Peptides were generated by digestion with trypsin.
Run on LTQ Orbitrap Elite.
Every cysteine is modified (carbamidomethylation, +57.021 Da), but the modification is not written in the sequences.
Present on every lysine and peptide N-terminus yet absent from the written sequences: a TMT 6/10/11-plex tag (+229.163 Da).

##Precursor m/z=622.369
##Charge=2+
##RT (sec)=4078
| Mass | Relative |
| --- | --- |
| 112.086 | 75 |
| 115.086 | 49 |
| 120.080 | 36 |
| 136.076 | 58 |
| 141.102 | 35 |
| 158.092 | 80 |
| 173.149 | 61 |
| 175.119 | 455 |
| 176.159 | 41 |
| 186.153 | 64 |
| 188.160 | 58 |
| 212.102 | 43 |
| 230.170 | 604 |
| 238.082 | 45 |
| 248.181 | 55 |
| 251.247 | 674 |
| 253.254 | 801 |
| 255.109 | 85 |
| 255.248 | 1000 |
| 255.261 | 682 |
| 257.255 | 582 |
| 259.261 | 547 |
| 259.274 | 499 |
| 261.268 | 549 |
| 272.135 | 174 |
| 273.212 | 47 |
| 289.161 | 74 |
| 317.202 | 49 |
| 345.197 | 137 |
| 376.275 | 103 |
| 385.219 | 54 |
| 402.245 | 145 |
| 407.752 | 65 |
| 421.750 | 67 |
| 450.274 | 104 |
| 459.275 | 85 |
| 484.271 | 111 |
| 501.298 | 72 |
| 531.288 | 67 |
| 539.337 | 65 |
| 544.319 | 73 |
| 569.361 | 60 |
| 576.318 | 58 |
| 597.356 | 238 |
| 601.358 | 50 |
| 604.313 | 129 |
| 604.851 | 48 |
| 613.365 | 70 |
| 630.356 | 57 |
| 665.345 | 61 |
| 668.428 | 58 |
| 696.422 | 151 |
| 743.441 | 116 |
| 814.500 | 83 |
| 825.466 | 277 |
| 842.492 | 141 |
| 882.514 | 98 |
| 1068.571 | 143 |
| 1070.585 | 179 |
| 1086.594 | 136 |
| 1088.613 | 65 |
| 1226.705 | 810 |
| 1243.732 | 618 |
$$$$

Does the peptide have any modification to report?
No, none.

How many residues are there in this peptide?
8 residues.

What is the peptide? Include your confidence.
{"DRLVELNR": 0.99}

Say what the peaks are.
[(112.086, "imm R-NH3"), (158.092, "y1-NH3"), (175.119, "y1"), (230.170, "whole tag"), (272.135, "y2-NH3"), (289.161, "y2"), (317.202, "a1"), (345.197, "b1"), (385.219, "y3-NH3"), (402.245, "y3"), (421.750, "b5^2"), (450.274, "y7^2"), (484.271, "b2-NH3"), (501.298, "b2"), (531.288, "y4"), (597.356, "b3-NH3"), (613.365, "p-H2O^2"), (630.356, "y5"), (696.422, "b4-NH3"), (743.441, "y6"), (814.500, "a5"), (825.466, "b5-NH3"), (842.492, "b5"), (882.514, "y7-NH3"), (1243.732, "p")]

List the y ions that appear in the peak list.
y1, y2, y3, y4, y5, y6 and y7.